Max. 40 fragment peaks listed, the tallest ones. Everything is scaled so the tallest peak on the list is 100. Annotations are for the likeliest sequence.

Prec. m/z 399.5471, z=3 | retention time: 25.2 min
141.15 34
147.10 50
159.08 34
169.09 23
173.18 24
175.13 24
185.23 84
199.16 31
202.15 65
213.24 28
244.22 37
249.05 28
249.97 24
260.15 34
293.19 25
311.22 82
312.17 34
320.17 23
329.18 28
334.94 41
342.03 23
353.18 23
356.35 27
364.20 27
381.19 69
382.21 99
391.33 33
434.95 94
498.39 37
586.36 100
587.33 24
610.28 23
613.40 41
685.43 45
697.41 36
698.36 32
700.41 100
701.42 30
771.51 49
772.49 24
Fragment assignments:
m/z 147.10: y1
m/z 249.05: b5^2
m/z 260.15: y2
m/z 311.22: b3-18
m/z 329.18: b3
m/z 434.95: y8^2
m/z 498.39: y4
m/z 613.40: y5
m/z 700.41: y6
m/z 701.42: y6+i
m/z 771.51: y7
m/z 772.49: y7+i
Matches:
- QSLPASDTHLK (prob. 99%)
PTMs: none
Precursor mass error: -0.2 ppm
Intensity explained: 35%
Bond coverage: 7 of 10
Measured neutral mass: 1195.619 Da
Order not shown by the fragments: Q1-L3, T8-H9

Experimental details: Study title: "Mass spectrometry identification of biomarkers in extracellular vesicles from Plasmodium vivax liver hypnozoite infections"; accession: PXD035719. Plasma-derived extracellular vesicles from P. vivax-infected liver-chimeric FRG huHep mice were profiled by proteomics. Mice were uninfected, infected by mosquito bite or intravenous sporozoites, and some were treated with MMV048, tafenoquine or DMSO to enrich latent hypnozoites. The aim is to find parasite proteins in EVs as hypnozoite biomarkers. Sample details: material: plasma extracellular vesicles. Protease: trypsin. Instrument used: Orbitrap Fusion Lumos. Fragmentation used: HCD. Fragment masses are of low resolution, good to about 0.5 m/z.